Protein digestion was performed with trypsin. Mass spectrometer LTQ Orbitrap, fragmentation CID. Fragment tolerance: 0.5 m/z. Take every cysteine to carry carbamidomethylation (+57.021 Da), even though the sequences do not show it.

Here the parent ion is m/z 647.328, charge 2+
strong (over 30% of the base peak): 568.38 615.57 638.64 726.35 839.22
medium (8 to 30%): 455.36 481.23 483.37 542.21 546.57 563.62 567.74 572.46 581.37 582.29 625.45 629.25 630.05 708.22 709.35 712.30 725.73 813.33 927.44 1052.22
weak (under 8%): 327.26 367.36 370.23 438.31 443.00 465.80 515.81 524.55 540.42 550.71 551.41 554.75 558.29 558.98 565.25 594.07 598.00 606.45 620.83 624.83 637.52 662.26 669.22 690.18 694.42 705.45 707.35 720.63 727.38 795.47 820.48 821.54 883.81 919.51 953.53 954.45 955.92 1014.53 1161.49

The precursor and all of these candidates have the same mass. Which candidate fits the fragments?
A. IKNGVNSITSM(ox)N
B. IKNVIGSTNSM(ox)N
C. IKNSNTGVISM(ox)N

B, i.e. IKNVIGSTNSM(ox)N. Matched b and y ions: 6 for A, 16 for B and 7 for C.

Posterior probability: 99%
Peak labels: 481.23 [y4], 582.29 [y5], 669.22 [y6], 726.35 [y7], 839.22 [y8], 1052.22 [y10], 455.36 [b4], 568.38 [b5], 625.45 [b6], 712.30 [b7], 813.33 [b8], 927.44 [b9], 1014.53 [b10], 1161.49 [b11], 581.37 [b11++], 565.25 [y5-NH3], 708.22 [y7-H2O], 709.35 [y7-NH3], 438.31 [b4-NH3], 551.41 [b5-NH3], 694.42 [b7-H2O], 795.47 [b8-H2O], 540.42 [a5], 638.64 [precursor-H2O++], 727.38 [y7 isotope]